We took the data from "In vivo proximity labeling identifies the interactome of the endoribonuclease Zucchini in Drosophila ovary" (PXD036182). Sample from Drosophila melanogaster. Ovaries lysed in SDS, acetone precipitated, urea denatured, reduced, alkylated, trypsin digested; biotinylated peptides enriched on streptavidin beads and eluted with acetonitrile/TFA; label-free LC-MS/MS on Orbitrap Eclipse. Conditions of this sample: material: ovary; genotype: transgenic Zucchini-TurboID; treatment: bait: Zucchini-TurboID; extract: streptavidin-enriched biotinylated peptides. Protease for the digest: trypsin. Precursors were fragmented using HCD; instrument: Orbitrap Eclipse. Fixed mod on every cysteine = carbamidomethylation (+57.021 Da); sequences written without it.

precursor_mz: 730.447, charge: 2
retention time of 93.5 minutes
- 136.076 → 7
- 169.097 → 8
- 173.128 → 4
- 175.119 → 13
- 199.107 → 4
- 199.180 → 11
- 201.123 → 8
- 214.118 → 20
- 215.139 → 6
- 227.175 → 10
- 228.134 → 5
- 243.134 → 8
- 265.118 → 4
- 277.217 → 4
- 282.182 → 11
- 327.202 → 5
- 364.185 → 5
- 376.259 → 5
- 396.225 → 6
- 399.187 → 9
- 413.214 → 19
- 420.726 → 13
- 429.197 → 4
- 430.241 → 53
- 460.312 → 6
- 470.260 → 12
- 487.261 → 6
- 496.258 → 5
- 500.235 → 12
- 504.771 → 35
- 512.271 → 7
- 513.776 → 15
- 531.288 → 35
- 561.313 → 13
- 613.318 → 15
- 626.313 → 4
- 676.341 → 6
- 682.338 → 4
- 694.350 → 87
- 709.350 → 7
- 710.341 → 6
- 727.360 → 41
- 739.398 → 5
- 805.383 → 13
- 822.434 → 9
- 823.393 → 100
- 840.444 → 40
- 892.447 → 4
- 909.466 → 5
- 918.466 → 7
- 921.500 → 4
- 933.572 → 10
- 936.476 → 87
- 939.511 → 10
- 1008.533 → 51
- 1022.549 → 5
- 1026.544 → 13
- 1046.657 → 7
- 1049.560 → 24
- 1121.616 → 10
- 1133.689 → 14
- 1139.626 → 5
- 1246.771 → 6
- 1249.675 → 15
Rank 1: VNLSINFLVSLLK
Confidence in the match: fair
Fragment assignments:
- b2+, 214.118
- b3+, 327.202
- b4-H2O+, 396.225
- y4+, 460.312
- y8+, 933.572
- y9+, 1046.657
- y10+, 1133.689
- y11+, 1246.771